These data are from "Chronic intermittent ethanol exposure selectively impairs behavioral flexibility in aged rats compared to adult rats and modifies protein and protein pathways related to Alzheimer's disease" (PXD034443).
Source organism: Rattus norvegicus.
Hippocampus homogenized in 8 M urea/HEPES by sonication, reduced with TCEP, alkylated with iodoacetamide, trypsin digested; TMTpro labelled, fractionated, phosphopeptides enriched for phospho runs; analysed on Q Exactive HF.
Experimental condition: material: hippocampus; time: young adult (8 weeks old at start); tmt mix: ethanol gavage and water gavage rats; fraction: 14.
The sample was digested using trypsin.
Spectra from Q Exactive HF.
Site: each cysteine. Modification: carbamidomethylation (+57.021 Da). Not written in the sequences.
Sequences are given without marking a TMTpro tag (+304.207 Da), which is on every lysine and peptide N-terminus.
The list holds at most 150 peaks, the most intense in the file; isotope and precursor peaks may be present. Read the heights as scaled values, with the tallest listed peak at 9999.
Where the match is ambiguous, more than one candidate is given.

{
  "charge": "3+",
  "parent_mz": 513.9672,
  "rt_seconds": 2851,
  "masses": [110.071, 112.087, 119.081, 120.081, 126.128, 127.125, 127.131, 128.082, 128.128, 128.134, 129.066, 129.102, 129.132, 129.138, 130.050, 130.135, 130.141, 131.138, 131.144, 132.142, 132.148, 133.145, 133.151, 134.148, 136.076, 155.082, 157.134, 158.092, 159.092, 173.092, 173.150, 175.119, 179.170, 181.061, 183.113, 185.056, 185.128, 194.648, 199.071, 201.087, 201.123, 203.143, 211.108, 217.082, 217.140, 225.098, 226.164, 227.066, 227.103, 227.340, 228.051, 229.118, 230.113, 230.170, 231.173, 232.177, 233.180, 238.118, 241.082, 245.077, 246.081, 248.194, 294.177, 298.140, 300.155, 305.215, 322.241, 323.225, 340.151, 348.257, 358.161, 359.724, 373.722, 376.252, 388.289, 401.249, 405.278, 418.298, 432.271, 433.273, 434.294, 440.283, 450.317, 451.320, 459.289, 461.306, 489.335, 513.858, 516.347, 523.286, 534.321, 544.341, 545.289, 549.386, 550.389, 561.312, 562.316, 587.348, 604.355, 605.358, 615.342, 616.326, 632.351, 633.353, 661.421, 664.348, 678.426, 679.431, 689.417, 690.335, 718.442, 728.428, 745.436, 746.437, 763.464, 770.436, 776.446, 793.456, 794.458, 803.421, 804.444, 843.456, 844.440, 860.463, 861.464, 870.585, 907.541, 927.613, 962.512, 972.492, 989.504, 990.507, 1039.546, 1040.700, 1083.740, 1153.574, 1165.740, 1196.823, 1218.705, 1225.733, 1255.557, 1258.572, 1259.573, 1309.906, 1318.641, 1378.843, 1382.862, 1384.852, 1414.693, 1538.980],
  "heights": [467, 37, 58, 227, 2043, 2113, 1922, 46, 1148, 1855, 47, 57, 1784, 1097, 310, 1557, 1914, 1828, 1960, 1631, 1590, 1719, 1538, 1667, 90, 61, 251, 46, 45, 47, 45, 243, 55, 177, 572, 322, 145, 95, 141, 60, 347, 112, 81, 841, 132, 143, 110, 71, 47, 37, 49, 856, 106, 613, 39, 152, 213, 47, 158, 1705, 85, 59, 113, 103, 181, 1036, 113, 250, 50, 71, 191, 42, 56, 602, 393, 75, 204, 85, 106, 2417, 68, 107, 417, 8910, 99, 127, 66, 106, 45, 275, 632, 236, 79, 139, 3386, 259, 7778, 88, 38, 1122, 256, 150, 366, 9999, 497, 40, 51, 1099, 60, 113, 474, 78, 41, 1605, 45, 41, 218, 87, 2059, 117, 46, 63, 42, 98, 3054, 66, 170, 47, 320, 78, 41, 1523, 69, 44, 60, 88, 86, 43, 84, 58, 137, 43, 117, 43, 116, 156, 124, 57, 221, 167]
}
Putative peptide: QEAIDEVK (0.99)
Modifications: only the fixed ones
Molecular formula: C55[13C]14H116N12[15N]4O22
Matched intensity: 87%
Bond coverage: 7 of 7
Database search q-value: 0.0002
From protein: Rab GTPase-binding effector protein 1 (Rabep1, O35550)
Protein positions: 100-107
Taxon: Rattus norvegicus
Assigned peaks: 126.13 is reporter ion; 127.13 is reporter ion; 127.13 is reporter ion; 128.13 is reporter ion; 128.13 is reporter ion; 129.13 is reporter ion; 129.14 is reporter ion; 130.14 is reporter ion; 130.14 is reporter ion; 131.14 is reporter ion; 131.14 is reporter ion; 132.14 is reporter ion; 132.15 is reporter ion; 133.15 is reporter ion; 133.15 is reporter ion; 134.15 is reporter ion; 157.13 is int AI-CO; 173.09 is int EA-CO; 185.13 is int AI; 201.09 is int EA; 201.12 is int ID-CO; 217.08 is int DE-CO; 226.16 is y1^2+; 227.07 is int DE-H2O; 229.12 is int ID; 245.08 is int DE; 246.08 is int DE M+1; 300.16 is int AID; 305.22 is cleaved tag; 340.15 is int IDE-H2O; 358.16 is int IDE; 405.28 is a1; 433.27 is b1; 434.29 is y1-NH3; 451.32 is y1; 534.32 is a2; 545.29 is b2-NH3; 550.39 is y2; 562.32 is b2; 605.36 is a3; 615.34 is b3-H2O; 616.33 is b3-NH3; 633.35 is b3; 661.42 is y3-H2O; 679.43 is y3; 718.44 is a4; 728.43 is b4-H2O; 746.44 is b4; 776.45 is y4-H2O; 794.46 is y4; 843.46 is b5-H2O; 844.44 is b5-NH3; 861.46 is b5; 907.54 is y5; 962.51 is a6; 972.49 is b6-H2O; 990.51 is b6